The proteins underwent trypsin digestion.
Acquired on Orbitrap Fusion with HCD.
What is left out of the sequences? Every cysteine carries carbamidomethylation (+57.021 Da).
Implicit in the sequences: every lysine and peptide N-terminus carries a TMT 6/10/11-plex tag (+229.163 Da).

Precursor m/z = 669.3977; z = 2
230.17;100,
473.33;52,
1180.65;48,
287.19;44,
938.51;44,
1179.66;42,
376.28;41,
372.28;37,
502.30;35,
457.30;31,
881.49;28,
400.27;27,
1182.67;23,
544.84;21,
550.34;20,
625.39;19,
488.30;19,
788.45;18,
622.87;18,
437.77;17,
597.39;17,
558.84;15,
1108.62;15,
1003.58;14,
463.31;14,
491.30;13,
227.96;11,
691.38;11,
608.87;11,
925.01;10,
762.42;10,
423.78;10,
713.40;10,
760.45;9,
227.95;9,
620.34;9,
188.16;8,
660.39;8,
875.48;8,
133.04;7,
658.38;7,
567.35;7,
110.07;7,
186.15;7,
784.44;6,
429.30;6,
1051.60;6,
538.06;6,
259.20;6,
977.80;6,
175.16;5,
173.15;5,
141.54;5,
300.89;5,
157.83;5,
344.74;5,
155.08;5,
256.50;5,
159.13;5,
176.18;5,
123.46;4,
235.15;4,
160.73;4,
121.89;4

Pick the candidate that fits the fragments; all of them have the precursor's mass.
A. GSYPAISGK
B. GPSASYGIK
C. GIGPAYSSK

C, GIGPAYSSK.

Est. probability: 99%
Peak annotations: 230.17 tag ion, 259.20 a1, 287.19 b1, 372.28 a2, 376.28 y1, 400.27 b2, 429.30 a3, 457.30 b3, 463.31 y2, 550.34 y3, 597.39 a5, 625.39 b5, 660.39 precursor-H2O²⁺, 713.40 y4, 760.45 a6, 784.44 y5, 788.45 b6, 875.48 b7, 881.49 y6, 938.51 y7, 1051.60 y8